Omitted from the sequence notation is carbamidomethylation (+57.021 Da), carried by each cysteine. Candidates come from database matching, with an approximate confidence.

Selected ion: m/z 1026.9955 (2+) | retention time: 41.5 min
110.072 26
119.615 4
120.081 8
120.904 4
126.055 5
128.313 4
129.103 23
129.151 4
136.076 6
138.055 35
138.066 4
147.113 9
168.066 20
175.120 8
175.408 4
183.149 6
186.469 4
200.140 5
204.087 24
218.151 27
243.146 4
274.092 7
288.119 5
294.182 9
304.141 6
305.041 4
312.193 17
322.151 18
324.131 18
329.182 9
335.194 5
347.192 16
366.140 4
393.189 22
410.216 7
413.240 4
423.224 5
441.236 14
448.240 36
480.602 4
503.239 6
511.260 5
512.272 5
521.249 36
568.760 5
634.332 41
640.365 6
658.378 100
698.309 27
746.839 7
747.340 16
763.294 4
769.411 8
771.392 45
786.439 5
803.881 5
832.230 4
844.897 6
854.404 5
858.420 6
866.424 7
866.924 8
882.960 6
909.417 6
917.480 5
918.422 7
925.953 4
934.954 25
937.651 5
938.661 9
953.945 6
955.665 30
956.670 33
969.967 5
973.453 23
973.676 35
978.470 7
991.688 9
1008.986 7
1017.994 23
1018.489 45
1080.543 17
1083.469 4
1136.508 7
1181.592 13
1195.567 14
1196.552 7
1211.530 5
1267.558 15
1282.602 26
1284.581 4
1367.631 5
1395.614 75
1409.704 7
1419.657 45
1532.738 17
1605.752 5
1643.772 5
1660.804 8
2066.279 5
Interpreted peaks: 658.378 (y6); 1395.614 (b12); 1018.489 (precursor-NH3 2+); 1419.657 (y12); 771.392 (b7); 634.332 (b6); 521.249 (b5); 448.240 (y4); 698.309 (b12 2+); 218.151 (y2); 110.072 (imm. H); 1282.602 (y11); 934.954 (y16 2+); 1017.994 (precursor-H2O 2+); 129.103 (y1-H2O); 973.453 (b9); 393.189 (b4); 322.151 (b3); 1080.543 (y9); 312.193 (internal PLT); 1532.738 (y13); 347.192 (y3); 1267.558 (b11); 441.236 (internal PLTE); 1195.567 (y10); 329.182 (y3-H2O); 294.182 (internal PLT-H2O); 147.113 (y1); 866.924 (y15 2+ M+1); 1660.804 (y14); 769.411 (y7-NH3); 1136.508 (b10); 866.424 (y15 2+); 918.422 (b16 2+); 746.839 (b13 2+); 978.470 (y17 2+); 953.945 (b17 2+); 858.420 (b8); 640.365 (y6-H2O); 136.076 (imm. Y); 909.417 (b16-H2O 2+); 503.239 (b5-H2O); 304.141 (b3-H2O); 844.897 (b15-H2O 2+); 200.140 (y2-H2O); 969.967 (y17-NH3 2+); 1643.772 (y14-NH3); 1605.752 (b14); 568.760 (b10 2+); 512.272 (internal PLTEA); 786.439 (y7); 917.480 (y8); 925.953 (y16-H2O 2+)
Peptide call: PSHAQLHSDYMQPLTEAK [99%]
Modified residues: none; Elemental formula: C89H137N25O29S; Calculated monoisotopic mass: 2051.9735 Da; Precursor mass error: +1.4 ppm; Intensity explained: 69%; Backbone bonds with an ion: 17 of 17; Species: Homo sapiens; Observed mass: 2051.976 Da; Residues the ladder does not order: none

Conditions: Sample from Homo sapiens. Recorded for this sample: material: kidney tissue; method: LC-MS/MS, Q Exactive HF. Proteolysis: trypsin. Fragment ions were generated by HCD.